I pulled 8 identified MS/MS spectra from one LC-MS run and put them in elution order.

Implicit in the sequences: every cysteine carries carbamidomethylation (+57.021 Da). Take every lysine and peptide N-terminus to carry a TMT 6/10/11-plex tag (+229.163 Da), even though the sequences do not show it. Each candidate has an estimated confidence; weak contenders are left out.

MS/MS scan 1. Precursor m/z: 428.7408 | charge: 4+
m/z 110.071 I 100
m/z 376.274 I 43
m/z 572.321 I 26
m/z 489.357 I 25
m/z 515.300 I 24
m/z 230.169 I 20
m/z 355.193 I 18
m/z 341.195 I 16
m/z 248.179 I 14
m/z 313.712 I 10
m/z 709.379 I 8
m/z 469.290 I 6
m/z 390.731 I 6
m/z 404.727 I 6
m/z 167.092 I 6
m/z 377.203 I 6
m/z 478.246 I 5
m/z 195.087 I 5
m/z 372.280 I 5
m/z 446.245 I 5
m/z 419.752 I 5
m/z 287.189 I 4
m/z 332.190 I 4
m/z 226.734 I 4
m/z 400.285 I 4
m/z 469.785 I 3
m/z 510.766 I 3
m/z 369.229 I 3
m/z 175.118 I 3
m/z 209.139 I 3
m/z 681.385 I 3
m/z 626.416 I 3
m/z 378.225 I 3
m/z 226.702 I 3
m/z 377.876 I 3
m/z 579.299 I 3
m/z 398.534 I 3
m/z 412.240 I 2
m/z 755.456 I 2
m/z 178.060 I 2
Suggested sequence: GLDGHVM[Oxidation]EHLK as its M+2 isotope, 0.99
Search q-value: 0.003
Fragment ions: 110.071 immonium H; 167.092 internal GH-CO; 195.087 internal GH; 230.169 tag ion; 287.189 b1; 313.712 y3^2; 355.193 b5^2; 369.229 y4-H2O^2; 372.280 a2; 376.274 y1; 404.727 b6^2; 412.240 precursor-CH4SO^4; 478.246 b7^2; 489.357 y2; 515.300 b3; 572.321 b4; 626.416 y3; 681.385 a5; 709.379 b5; 755.456 y4

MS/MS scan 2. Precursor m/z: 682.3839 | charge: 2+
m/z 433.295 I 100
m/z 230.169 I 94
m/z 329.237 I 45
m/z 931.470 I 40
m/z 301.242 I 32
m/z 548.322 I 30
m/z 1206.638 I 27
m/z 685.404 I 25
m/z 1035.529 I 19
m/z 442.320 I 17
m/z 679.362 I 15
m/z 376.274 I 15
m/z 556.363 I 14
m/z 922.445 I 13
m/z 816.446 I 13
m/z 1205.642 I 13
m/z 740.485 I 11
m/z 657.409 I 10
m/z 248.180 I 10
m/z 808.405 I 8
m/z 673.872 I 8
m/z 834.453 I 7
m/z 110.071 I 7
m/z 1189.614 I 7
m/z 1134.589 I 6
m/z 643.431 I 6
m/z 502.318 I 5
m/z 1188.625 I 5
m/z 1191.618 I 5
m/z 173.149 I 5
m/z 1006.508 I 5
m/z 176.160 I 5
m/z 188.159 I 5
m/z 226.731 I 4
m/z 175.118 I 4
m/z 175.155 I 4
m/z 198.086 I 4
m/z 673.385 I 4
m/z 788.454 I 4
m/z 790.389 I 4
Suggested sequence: VLNEMN[Deamidated]GK, 0.99
Error: -3.7 ppm | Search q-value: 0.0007
Fragment ions: 230.169 tag ion; 301.242 a1; 329.237 b1; 376.274 y1; 433.295 y2; 442.320 b2; 548.322 y3; 556.363 b3; 657.409 a4; 673.385 precursor-H2O^2; 673.872 precursor-NH3^2; 679.362 y4; 685.404 b4; 788.454 a5; 790.389 y5-H2O; 808.405 y5; 816.446 b5; 922.445 y6; 931.470 b6; 1035.529 y7

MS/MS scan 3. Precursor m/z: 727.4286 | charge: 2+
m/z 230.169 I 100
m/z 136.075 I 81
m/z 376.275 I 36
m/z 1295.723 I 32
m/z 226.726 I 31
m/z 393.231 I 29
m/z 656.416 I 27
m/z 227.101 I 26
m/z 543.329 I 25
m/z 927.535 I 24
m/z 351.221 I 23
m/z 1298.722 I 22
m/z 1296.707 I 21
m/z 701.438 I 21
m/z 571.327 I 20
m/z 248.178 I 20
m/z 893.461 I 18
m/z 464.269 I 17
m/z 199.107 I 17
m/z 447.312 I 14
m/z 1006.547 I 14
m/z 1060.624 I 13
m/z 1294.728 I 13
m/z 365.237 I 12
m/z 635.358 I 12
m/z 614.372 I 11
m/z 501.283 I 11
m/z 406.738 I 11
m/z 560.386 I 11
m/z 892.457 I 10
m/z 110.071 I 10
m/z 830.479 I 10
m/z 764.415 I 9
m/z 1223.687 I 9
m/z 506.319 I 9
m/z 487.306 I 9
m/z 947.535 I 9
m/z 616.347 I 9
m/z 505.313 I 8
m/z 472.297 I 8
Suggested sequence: YIEQELAK as its M+2 isotope, 0.85; else YIEQ[Deamidated]ELAK as its M+1 isotope, 0.15
The 1 Da shift has two readings: isotope or deamidation.
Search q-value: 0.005
Fragment ions, taking the likeliest candidate: 136.075 immonium Y; 230.169 tag ion; 365.237 a1; 376.275 y1; 393.231 b1; 447.312 y2; 506.319 b2; 635.358 b3; 892.457 b5; 893.461 b5 M+1

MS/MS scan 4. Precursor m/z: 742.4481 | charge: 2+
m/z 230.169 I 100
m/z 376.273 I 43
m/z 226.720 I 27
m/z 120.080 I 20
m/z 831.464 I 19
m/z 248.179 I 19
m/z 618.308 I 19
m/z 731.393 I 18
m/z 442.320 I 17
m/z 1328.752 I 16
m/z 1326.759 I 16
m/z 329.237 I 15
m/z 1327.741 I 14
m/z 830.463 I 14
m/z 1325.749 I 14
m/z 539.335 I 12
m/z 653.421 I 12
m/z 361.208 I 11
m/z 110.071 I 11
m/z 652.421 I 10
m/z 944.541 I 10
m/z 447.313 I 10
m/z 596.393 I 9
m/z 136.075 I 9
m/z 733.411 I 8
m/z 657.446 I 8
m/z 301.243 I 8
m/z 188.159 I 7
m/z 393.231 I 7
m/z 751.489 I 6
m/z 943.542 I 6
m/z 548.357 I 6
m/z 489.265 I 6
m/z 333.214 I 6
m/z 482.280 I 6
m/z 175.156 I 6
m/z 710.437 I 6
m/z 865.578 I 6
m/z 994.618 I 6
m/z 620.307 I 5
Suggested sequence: MQELVLYK as its M+2 isotope, 0.90
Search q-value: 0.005
Fragment ions: 136.075 immonium Y; 230.169 tag ion; 333.214 a1; 361.208 b1; 376.273 y1; 489.265 b2; 539.335 y2; 618.308 b3; 652.421 y3; 653.421 y3 M+1; 731.393 b4; 751.489 y4; 830.463 b5; 831.464 b5 M+1; 943.542 b6; 944.541 b6 M+1

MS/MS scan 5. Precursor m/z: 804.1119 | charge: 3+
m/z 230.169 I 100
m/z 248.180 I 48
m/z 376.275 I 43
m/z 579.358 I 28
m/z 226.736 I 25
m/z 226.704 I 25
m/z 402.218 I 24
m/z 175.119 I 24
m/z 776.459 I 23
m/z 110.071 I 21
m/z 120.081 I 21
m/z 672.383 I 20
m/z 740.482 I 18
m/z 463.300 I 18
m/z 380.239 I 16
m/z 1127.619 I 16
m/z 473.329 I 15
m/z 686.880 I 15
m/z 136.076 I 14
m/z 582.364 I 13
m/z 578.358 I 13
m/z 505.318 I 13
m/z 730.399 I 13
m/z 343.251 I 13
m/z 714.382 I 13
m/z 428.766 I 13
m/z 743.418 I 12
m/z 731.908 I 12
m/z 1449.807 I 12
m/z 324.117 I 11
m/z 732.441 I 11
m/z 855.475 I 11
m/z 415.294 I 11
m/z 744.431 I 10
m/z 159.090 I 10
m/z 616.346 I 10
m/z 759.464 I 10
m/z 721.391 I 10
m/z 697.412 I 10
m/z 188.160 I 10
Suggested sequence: GDKPPPLETSWAGPMVLR as its M+1 isotope, 0.90
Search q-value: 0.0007
Fragment ions: 159.090 immonium W; 175.119 y1; 230.169 tag ion; 380.239 b3^2; 402.218 b2; 428.766 b4^2; 582.364 b7^2; 672.383 y6; 697.412 b9^2; 731.908 b10-H2O^2; 743.418 y7; 744.431 y7 M+1; 759.464 b3

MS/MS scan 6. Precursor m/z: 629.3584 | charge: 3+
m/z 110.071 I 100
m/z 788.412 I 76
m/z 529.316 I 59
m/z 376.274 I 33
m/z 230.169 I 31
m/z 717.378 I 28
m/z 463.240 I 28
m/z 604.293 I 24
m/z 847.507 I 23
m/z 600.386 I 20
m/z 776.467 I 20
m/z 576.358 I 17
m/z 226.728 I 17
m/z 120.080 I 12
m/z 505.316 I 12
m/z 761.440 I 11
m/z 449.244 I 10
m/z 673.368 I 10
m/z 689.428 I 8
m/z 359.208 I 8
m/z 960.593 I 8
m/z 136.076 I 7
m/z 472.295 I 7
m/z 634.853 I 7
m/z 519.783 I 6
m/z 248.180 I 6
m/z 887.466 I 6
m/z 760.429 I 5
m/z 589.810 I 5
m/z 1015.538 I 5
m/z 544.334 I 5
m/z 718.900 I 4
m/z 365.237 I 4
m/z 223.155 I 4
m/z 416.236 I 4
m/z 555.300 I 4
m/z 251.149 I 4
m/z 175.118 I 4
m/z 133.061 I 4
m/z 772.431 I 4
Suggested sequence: ADGMIAHLASLAEK as its M+1 isotope, 0.99
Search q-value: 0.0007 | Protein match: Magnesium protoporphyrin IX methyltransferase, chloroplastic (CHLM, Q9SW18) | Residues: 227-240
Fragment ions: 110.071 immonium H; 223.155 internal HL-CO; 230.169 tag ion; 251.149 internal HL; 376.274 y1; 416.236 b2; 463.240 b7^2; 505.316 y2; 519.783 b8^2; 555.300 b9^2; 576.358 y3; 589.810 b10-H2O^2; 604.293 b4; 689.428 y4; 717.378 b5; 760.429 a6; 761.440 a6 M+1; 776.467 y5; 788.412 b6; 847.507 y6; 960.593 y7

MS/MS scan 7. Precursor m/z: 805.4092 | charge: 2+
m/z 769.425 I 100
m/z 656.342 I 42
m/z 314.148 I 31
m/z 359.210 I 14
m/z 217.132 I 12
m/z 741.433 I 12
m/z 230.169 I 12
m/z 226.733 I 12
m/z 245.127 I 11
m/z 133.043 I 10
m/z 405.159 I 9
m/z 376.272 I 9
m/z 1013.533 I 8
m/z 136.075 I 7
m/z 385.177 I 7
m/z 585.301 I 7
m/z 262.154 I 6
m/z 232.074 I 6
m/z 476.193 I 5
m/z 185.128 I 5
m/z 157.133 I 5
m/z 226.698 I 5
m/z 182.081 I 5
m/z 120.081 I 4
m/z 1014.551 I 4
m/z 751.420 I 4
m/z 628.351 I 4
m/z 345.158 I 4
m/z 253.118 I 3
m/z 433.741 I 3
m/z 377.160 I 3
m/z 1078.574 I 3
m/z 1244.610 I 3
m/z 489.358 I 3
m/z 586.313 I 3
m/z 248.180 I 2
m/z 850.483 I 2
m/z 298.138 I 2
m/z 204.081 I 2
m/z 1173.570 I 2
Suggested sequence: EPEALPFCAIAY, 0.99
Error: -1.4 ppm | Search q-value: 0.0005 | Specificity: one end was not made by the enzyme
Fragment ions: 120.081 immonium F; 133.043 immonium C(cam); 136.075 immonium Y; 157.133 internal AL-CO; 182.081 y1; 185.128 internal AL; 204.081 internal CA-CO; 217.132 internal PF-CO; 230.169 tag ion; 232.074 internal CA; 245.127 internal PF; 253.118 y2; 298.138 internal PEA; 345.158 internal CAI; 359.210 b1; 405.159 internal PFC; 476.193 internal PFCA; 585.301 b3; 586.313 b3 M+1; 628.351 a4; 656.342 b4; 741.433 a5; 751.420 b5-H2O; 769.425 b5; 1013.533 b7; 1014.551 b7 M+1; 1173.570 b8; 1244.610 b9

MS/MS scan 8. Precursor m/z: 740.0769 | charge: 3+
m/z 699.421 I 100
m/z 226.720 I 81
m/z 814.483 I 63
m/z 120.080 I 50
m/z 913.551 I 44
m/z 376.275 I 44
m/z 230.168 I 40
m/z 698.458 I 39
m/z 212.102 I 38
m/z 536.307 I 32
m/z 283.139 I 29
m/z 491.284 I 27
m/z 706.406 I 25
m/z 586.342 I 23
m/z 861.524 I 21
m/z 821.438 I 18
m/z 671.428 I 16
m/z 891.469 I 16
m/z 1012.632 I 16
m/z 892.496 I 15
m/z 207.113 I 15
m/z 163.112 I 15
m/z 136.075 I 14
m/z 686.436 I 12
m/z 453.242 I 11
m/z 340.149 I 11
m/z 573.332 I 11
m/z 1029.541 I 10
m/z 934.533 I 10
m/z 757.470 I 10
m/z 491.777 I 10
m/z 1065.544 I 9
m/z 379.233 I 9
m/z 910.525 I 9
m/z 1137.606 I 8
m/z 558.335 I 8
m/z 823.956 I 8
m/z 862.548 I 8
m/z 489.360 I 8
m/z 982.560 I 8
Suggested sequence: EGGLIPNAVAMLDGLCK as its M+2 isotope, 0.99
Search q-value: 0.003
Fragment ions: 230.168 tag ion; 283.139 internal PNA; 376.275 y1; 453.242 internal PNAVA; 536.307 y2; 586.342 b4; 671.428 a5; 699.421 b5; 706.406 y4; 821.438 y5; 892.496 b7-H2O; 910.525 b7; 934.533 y6; 1065.544 y7

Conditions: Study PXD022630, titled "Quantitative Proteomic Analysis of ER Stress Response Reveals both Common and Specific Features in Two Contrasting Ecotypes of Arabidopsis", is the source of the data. The sample was taken from Arabidopsis thaliana. The study compares the proteome response to endoplasmic reticulum stress, induced by tunicamycin, in seedlings of two Arabidopsis ecotypes (Col and Ler) differing in stress sensitivity, with a bzip28 bzip60 double mutant in the Col background as a further control. Untreated and treated seedlings were analysed in three biological replicates using TMT isobaric labelling, so each run holds a mix of conditions. Recorded for this sample: material: whole seedlings. The enzyme used for digestion was trypsin. MS instrument: Q Exactive | fragmentation: HCD.